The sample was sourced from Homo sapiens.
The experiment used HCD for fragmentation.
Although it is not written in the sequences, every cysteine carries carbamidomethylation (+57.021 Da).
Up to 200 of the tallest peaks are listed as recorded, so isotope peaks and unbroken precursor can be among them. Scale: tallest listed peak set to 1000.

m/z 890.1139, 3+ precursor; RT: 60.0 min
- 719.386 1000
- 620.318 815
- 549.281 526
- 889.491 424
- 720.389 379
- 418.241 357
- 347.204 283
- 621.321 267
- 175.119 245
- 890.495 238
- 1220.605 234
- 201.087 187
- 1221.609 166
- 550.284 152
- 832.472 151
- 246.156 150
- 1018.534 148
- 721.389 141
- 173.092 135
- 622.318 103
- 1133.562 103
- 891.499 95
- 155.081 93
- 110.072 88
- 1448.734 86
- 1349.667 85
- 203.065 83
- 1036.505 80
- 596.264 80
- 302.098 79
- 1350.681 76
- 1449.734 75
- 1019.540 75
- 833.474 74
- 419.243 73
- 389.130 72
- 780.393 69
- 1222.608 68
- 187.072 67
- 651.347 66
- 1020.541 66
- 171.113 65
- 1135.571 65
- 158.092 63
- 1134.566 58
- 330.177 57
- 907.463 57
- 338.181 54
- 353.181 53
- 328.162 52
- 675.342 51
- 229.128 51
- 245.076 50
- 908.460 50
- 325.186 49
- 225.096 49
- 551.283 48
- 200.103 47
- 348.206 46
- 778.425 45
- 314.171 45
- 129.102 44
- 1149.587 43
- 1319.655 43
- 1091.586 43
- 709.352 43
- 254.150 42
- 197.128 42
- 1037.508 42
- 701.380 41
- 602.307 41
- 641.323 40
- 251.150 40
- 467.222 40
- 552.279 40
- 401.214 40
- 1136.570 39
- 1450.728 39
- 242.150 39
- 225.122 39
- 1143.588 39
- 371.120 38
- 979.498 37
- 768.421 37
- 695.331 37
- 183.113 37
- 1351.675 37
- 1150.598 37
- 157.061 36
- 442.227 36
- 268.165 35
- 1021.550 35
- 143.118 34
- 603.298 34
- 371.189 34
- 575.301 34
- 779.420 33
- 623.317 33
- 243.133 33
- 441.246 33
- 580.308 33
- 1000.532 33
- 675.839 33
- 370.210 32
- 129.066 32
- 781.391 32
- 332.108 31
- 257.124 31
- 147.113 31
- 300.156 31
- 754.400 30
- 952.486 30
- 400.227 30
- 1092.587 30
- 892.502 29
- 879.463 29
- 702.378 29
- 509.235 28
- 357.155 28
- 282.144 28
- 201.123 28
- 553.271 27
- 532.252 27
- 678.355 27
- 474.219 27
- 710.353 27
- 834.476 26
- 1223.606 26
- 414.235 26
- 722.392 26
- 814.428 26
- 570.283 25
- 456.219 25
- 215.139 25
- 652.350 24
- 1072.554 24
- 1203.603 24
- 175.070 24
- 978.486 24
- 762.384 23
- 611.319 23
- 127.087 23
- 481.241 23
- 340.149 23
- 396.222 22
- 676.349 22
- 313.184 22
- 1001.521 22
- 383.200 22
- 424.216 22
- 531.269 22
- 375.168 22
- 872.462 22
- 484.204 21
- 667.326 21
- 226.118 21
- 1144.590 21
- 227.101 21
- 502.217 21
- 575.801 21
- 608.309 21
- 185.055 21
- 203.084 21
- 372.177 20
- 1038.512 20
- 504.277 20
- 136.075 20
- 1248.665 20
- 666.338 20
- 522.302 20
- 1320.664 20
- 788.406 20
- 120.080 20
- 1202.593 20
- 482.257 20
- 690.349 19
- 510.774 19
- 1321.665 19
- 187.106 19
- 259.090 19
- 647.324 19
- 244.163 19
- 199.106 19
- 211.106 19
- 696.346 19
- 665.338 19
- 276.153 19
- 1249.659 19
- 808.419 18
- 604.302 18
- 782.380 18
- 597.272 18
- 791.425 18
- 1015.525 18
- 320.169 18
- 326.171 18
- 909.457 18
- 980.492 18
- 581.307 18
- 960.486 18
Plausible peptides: {"AELGAQAISHLEEVSDEGIVAMATAR": 0.99}
Modifications: none | Monoisotopic mass: 2667.3174 Da | Precursor error: +0.9 ppm | Share of listed intensity explained: 68% | Bond coverage: 19 of 25
Annotated peaks:
imm. H	110.072
internal GA	129.066
internal LG-CO	143.118
y1-NH3	158.092
internal LG	171.113
a2	173.092
internal SD-CO	175.070
y1	175.119
internal IS-H2O	183.113
internal SD-H2O	185.055
internal EG	187.072
internal VS	187.106
internal AQ	200.103
b2	201.087
internal IS	201.123
internal SD	203.065
internal AM	203.084
internal EL-CO	215.139
internal SH	225.096
internal EL-H2O	225.122
y2-NH3	229.128
internal LGA	242.150
internal EL	243.133
internal DE	245.076
y2	246.156
internal HL	251.150
internal GAQ	257.124
internal EE	259.090
internal ELG-H2O	282.144
internal ELG	300.156
internal DEG	302.098
internal QAI	313.184
b3	314.171
internal ISH-H2O	320.169
internal GAQA	328.162
y3-NH3	330.177
internal SDE	332.108
internal ISH	338.181
y3	347.204
y3 M+1	348.206
b4-H2O	353.181
internal LGAQ	370.210
b4	371.189
internal LEE	372.177
internal AMAT	375.168
internal SDEG	389.130
y4-H2O	400.227
y4-NH3	401.214
a5	414.235
y4	418.241
y4 M+1	419.243
b5-H2O	424.216
b5	442.227
internal SHLE	467.222
b10-NH3 2+	481.241
internal HLEE	509.235
y5-H2O	531.269
y5-NH3	532.252
y5	549.281
y5 M+1	550.284
y5 M+2	551.283
b6-H2O	552.279
b6	570.283
y6-H2O	602.307
y6-NH3	603.298
y6-NH3 M+1	604.302
y6	620.318
y6 M+1	621.321
b7	641.323
b13-H2O 2+	666.338
b13 2+	675.342
b13 2+ M+1	675.839
y7-H2O	701.380
y7-H2O M+1	702.378
y7	719.386
y7 M+1	720.389
y7 M+2	721.389
y7 M+3	722.392
y8	832.472
y8 M+1	833.474
y8 M+2	834.476
y9-NH3	872.462
b10-H2O	960.486
y10-H2O	1000.532
y10	1018.534
y10 M+1	1019.540
y10 M+2	1020.541
y10 M+3	1021.550
b11	1091.586
b11 M+1	1092.587
y11	1133.562
y11 M+1	1134.566
y11 M+2	1135.571
y11 M+3	1136.570
b12-NH3	1203.603
y13	1319.655
y13 M+1	1320.664
a13	1321.665
b13	1349.667
b13 M+1	1350.681
b13 M+2	1351.675
b14	1448.734
b14 M+1	1449.734
b14 M+2	1450.728